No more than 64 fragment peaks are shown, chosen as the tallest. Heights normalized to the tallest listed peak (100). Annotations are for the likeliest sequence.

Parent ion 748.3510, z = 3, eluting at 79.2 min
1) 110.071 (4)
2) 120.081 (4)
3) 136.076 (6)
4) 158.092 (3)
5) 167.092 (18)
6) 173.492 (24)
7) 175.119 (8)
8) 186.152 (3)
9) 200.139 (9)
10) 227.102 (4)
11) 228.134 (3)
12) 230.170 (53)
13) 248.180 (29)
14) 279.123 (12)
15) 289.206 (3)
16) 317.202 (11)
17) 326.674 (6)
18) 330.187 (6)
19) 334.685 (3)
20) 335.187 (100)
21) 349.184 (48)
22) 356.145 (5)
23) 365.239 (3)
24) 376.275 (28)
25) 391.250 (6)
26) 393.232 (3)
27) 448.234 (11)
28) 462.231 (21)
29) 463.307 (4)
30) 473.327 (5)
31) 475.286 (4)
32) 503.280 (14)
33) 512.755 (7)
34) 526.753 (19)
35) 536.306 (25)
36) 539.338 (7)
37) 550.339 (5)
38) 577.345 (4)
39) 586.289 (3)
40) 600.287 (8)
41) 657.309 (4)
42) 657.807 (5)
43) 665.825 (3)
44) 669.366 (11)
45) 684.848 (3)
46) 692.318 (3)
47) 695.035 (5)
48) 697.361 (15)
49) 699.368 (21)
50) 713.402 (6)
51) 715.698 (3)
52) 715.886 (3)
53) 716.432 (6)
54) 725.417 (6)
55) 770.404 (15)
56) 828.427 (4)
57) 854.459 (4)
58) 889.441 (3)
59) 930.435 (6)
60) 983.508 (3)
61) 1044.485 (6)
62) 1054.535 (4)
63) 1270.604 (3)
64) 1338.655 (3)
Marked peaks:
m/z 376.275: y1
m/z 536.306: y2
m/z 699.368: y3
m/z 770.404: y4
m/z 930.435: y5
m/z 1044.485: y6
m/z 317.202: b1
m/z 503.280: b2
m/z 697.361: b3
m/z 349.184: b3^2
m/z 462.231: b5^2
m/z 526.753: b6^2
m/z 600.287: b7^2
m/z 657.309: b8^2
m/z 289.206: a1
m/z 475.286: a2
m/z 669.366: a3
m/z 227.102: internal PE
m/z 356.145: internal PEE
m/z 110.071: imm(H)
m/z 120.081: imm(F)
m/z 136.076: imm(Y)
m/z 230.170: whole tag
m/z 657.807: b8^2 iso1
Peptide call: (+229.16)-SWH(+57.02)PEEFNC(+57.02)AYC(+57.02)K(+229.16)
Assignment confidence: probable
Close rivals: none close
Mods: a TMT 6/10/11-plex tag on the N-terminus, carbamidomethylation on H3, carbamidomethylation on C9, carbamidomethylation on C12 and a TMT 6/10/11-plex tag on K13
Molecular formula: C94[13C]8H145N23[15N]2O28S2
Backbone bonds with an ion: 11 of 12
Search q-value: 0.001

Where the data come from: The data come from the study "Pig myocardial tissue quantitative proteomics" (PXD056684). The sample analysed here came from Sus scrofa domesticus. Myocardial proteins were digested with trypsin on 30K filters and labelled with TMT10plex. Peptides were separated on a 50 cm C18 nano-column with a 300 min gradient and analysed on an Orbitrap Fusion by DDA with HCD fragmentation. The sample: strain: Large White; material: myocardial tissue. Protease for the digest: trypsin. Setup: Orbitrap Fusion, HCD.